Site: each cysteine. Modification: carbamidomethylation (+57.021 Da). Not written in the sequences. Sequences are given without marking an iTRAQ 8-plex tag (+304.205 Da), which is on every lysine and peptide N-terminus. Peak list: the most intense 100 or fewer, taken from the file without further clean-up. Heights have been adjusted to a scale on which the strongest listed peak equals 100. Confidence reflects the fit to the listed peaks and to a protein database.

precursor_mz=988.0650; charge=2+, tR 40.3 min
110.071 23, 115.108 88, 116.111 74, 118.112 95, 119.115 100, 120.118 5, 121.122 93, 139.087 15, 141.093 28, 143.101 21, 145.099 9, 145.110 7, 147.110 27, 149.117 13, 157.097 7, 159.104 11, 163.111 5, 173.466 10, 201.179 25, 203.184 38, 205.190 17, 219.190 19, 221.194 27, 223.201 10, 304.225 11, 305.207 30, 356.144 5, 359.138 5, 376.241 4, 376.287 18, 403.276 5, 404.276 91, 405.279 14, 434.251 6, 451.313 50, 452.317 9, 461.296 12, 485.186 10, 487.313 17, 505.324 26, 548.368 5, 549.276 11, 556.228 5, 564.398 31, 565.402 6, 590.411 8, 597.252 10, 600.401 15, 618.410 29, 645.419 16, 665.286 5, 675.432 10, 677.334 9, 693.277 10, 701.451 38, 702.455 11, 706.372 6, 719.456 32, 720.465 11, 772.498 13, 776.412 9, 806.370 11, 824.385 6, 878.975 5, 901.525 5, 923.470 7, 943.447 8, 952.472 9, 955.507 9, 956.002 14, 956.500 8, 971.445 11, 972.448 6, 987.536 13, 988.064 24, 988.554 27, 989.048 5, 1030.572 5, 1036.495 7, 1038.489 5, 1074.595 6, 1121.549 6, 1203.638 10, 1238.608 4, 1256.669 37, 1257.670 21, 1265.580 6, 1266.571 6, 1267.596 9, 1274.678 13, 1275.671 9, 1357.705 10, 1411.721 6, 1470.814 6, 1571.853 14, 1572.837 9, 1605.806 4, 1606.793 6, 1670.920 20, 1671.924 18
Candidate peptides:
1. VTLTPEEEAHLK: very strong, 99%
Error: -4.7 ppm; Matched intensity: 62%; Bond coverage: 10 of 11; Measured neutral mass: 1974.115 Da
Identified fragments: 451.313 (y1); 564.398 (y2); 701.451 (y3); 772.498 (y4); 901.525 (y5); 1030.572 (y6); 1256.669 (y8); 1357.705 (y9); 1470.814 (y10); 1571.853 (y11); 404.276 (b1); 505.324 (b2); 618.410 (b3); 719.456 (b4); 1074.595 (b7); 1203.638 (b8); 1274.678 (b9); 1411.721 (b10); 706.372 (b10^2); 487.313 (b2-18); 600.401 (b3-18); 376.287 (a1); 590.411 (a3); 988.064 (precursor^2); 356.144 (int PEE); 485.186 (int PEEE); 693.277 (int PEEEAH); 110.071 (imm(H)); 115.108 (tag reporter); 116.111 (tag reporter); 118.112 (tag reporter); 119.115 (tag reporter); 120.118 (tag reporter); 121.122 (tag reporter); 405.279 (b1 13C); 452.317 (y1 13C); 565.402 (y2 13C); 702.455 (y3 13C); 720.465 (b4 13C); 1257.670 (y8 13C); 1275.671 (b9 13C)

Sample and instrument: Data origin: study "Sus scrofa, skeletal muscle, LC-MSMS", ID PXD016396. The sample was sourced from Sus scrofa domesticus. Sample details: run type: fraction series; strain: Duroc x Landrace x Large White crossbred; material: longissimus dorsi skeletal muscle; multiplexed diets: control (1.31% lysine), lysine deficiency (0.83% lysine), lysine rescue, pooled reference; fraction: 10. Proteolysis was carried out with trypsin. For these measurements the instrument was Orbitrap Fusion and fragmentation was done by HCD.